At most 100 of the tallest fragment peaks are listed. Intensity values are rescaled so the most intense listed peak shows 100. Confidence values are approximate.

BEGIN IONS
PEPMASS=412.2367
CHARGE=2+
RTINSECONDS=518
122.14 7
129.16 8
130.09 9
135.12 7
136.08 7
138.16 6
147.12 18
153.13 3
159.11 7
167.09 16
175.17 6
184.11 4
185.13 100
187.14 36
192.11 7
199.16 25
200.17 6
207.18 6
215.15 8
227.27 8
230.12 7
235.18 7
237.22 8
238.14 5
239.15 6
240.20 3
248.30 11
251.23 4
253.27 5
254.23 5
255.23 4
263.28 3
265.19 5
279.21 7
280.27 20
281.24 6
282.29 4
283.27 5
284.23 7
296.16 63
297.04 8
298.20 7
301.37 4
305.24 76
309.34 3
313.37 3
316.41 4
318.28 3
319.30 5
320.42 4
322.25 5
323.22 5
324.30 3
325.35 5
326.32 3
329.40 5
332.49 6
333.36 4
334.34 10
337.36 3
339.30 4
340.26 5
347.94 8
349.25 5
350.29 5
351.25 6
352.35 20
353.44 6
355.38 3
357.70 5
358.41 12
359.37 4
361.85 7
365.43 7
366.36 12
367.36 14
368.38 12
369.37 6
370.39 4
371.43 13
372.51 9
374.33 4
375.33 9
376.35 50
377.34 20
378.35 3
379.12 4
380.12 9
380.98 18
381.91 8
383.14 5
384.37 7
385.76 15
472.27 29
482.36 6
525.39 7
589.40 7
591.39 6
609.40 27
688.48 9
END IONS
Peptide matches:
1. TIHTSVR(+10.01): 99%
Mass error: +0.2 ppm
Explained intensity: 33%
Bond coverage: 5 of 6
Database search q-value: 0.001
Protein: V-type proton ATPase catalytic subunit A (VMA1, P17255)
Taxon: Saccharomyces cerevisiae
Residues whose order the peaks leave open: T1-I2
Peak identities: 167.09 is y1-H2O, 185.13 is y1, 187.14 is a2, 215.15 is b2, 284.23 is y2, 305.24 is y5 2+, 334.34 is b3-H2O, 352.35 is b3, 353.44 is b3 isotope, 371.43 is y3, 472.27 is y4, 609.40 is y5

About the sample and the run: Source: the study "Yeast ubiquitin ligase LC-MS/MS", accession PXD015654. Species of origin: Saccharomyces cerevisiae. Sample details: material: cells; medium: synthetic complete medium (SILAC light/heavy); time: early logarithmic phase. Enzymatic digestion was performed using trypsin. The measurements used LTQ Orbitrap Velos as the mass spectrometer and CID for fragmentation. Low-resolution MS/MS; allow 0.5 m/z on fragment masses.